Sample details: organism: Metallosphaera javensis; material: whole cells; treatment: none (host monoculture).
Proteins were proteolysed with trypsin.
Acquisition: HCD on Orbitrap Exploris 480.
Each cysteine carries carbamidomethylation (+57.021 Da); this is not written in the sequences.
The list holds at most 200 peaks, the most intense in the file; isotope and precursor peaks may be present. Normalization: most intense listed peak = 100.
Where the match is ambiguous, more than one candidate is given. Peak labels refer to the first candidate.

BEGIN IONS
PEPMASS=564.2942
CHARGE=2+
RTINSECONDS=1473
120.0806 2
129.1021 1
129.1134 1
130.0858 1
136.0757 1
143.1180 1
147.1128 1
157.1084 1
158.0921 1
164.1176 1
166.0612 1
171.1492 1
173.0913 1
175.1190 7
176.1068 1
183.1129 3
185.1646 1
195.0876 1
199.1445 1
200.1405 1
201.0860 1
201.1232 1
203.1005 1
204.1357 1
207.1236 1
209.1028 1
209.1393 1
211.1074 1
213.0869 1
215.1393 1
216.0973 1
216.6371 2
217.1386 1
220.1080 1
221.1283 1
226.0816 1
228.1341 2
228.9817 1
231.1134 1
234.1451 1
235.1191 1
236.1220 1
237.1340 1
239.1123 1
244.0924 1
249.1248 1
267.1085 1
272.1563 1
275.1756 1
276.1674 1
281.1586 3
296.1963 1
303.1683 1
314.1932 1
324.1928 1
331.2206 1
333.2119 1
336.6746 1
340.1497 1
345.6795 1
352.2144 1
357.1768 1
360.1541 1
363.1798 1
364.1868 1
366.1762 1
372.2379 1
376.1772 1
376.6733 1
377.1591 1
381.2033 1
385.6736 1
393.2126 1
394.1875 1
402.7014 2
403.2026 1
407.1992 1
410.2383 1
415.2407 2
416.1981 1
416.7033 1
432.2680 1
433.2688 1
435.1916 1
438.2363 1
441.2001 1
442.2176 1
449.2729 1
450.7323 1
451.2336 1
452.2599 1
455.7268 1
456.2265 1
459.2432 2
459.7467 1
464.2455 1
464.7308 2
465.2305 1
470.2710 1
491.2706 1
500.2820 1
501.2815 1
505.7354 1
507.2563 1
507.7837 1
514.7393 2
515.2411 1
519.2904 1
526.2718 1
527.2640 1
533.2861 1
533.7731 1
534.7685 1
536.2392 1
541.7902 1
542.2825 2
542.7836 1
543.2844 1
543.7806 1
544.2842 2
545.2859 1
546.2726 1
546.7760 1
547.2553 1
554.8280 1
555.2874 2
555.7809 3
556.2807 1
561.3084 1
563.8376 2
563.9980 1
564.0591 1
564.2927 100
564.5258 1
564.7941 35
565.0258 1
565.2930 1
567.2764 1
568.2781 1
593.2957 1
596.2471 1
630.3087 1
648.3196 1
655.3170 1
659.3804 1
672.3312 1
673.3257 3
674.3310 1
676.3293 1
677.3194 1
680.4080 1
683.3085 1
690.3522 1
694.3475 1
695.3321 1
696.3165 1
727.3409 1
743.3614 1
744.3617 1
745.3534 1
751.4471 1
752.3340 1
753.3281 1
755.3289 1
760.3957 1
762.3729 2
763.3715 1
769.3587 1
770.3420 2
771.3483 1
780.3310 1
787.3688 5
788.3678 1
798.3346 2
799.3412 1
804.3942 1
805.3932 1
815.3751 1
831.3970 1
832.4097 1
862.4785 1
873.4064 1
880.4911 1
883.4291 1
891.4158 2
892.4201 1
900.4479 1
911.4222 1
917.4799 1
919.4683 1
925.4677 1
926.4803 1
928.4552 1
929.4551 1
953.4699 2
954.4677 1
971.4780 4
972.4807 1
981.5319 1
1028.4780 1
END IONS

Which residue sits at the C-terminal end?
That is arginine (R).

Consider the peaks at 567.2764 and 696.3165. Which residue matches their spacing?
Subtraction gives 129.0401, which matches the residue mass of glutamate (E) (129.0426).

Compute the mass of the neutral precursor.
That works out to 1126.574 Da: (m/z − 1.00728) × 2.

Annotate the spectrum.
precursor++ at 564.2927, precursor++ iso1 at 564.7941, y1 at 175.1190, y6-NH3 at 787.3688, a2 at 183.1129, precursor-NH3++ at 555.7809, y4++ at 281.1586, y5-NH3 at 673.3257, y4-NH3 at 544.2842, b8 at 953.4699, precursor-H2O++ at 555.2874, y6++ at 402.7014, y7++ at 459.2432, y3-NH3 at 415.2407, internal IN at 228.1341, precursor++ iso2 at 565.2930, y6-NH3 iso1 at 788.3678, b3 at 324.1928, y6 at 804.3942, y6-NH3++ at 394.1875, internal NE at 244.0924, y3 at 432.2680, precursor-NH3++ iso1 at 556.2807, a3 at 296.1963, b5 at 567.2764, y7-NH3 at 900.4479, b4 at 438.2363, y5++ at 345.6795, y7-NH3++ at 450.7323, b8 iso1 at 954.4677, y4 at 561.3084, a8 at 925.4677, y5-NH3 iso1 at 674.3310, b2 at 211.1074, y7++ iso1 at 459.7467, y2-NH3 at 314.1932, y1-NH3 at 158.0921, y5 at 690.3522, internal INE at 357.1768, y5-H2O++ at 336.6746, y6++ iso1 at 403.2026, internal NE-CO at 216.0973, y4-NH3 iso1 at 545.2859, y1-H2O at 157.1084, b6 at 696.3165, y6 iso1 at 805.3932, y4-H2O++ at 272.1563, y7-NH3++ iso1 at 451.2336, a4 at 410.2383, internal IN-CO at 200.1405, internal NE-H2O at 226.0816, b5 iso1 at 568.2781, immonium R at 129.1134, y7 at 917.4799, y2 at 331.2206, y3 iso1 at 433.2688

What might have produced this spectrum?
[-17.0265]-QVINEETRR
Conf.: 99%